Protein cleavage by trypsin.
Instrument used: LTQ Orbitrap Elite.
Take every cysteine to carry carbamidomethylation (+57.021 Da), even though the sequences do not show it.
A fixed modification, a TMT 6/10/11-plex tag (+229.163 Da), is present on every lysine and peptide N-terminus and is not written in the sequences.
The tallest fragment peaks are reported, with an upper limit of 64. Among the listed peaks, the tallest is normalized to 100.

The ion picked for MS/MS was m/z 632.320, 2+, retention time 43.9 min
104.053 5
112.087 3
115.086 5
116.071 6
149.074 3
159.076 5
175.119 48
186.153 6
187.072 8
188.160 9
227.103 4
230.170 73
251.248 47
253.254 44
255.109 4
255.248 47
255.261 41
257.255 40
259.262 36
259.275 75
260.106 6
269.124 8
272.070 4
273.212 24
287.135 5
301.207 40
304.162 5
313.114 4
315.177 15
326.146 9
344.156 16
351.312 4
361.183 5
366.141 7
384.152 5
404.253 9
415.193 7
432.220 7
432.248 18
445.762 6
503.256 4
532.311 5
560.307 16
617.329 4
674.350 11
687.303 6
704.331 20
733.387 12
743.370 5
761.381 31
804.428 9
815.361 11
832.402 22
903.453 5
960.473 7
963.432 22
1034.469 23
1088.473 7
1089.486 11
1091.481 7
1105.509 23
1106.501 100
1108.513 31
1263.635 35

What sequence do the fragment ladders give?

With a charge of 2+, the precursor at m/z 632.320 amounts to 1262.625 Da as a neutral molecule.

The y ladder begins at 19.018 (water plus a proton) and is read from the C-terminus:
y1 175.119: +156.101 = R
y2 304.162: +129.043 = E
y3 361.183: +57.021 = G
y4 432.220: +71.037 = A
y5 503.256: +71.036 = A
y(n) 704.331: +201.075 = possibly N + S
y(n) 963.432: +259.101 = possibly C(+57.02) + V, or M + Q
From: last y ion; to: whole peptide (MH+); difference: 300.20 = A with the terminal +229.16

The b series goes from the N-terminus, and its starting value is a proton (1.007):
b1 301.207: +300.200 = A with the terminal +229.16
b2 432.248: +131.041 = M
b3 560.307: +128.059 = Q
b4 617.329: +57.022 = G
b5 674.350: +57.021 = G
b6 761.381: +87.031 = S
b8 903.453: +142.072 = a gap consistent with A + A
b9 960.473: +57.020 = G
Subtract the last b ion from the whole peptide (MH+, less water): 285.15 = possibly E + R, or V + W

For the matched peptide, AMQGGSAAGER, the calculated mass is 1262.624 Da.

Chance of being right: 99%
Assigned peaks: 175.12 is y1, 304.16 is y2, 361.18 is y3, 432.22 is y4, 503.26 is y5, 704.33 is y8, 963.43 is y10, 301.21 is b1, 432.25 is b2, 560.31 is b3, 617.33 is b4, 674.35 is b5, 761.38 is b6, 903.45 is b8, 960.47 is b9, 287.14 is y2-NH3, 344.16 is y3-NH3, 415.19 is y4-NH3, 687.30 is y8-NH3, 815.36 is y9-NH3, 743.37 is b6-H2O, 273.21 is a1, 404.25 is a2, 532.31 is a3, 733.39 is a6, 1263.64 is precursor, 104.05 is M immonium, 112.09 is R-NH3 immonium, 230.17 is cleaved tag